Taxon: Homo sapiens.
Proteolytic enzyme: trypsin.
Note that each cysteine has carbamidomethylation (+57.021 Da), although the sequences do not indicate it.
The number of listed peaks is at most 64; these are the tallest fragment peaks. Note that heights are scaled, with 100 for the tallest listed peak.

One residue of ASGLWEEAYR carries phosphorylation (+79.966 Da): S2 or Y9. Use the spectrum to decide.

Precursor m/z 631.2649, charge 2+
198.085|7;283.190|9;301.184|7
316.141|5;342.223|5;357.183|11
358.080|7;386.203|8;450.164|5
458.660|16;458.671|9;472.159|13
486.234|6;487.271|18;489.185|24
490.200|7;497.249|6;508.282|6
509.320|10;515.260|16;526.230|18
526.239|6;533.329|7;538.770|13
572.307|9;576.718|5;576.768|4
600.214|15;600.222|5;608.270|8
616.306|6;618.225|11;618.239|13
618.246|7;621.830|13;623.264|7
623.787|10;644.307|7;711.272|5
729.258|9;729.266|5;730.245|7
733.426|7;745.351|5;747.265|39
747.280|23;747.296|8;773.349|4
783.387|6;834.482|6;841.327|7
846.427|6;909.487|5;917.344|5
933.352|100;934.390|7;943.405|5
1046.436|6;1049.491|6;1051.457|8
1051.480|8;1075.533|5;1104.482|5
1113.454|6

y3 at 489.185, y5 at 747.265 and y6 at 933.352: consistent with Y9, not with S2. Position of the modification: Y9. Written out: ASGLWEEAY[Phospho]R.

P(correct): 0.99
Annotation:
  933.35 y6
  747.27 y5
  489.19 y3
  515.26 b5
  458.66 y6-NH3 2+
  600.21 y4-H2O
  472.16 y3-NH3
  618.23 y4
  729.26 y5-H2O
  730.25 y5-NH3
  198.09 b3-H2O
  644.31 b6
  1046.44 y7
  497.25 b5-H2O
  616.31 a6
  486.23 internal GLWE
  745.35 a7
  773.35 b7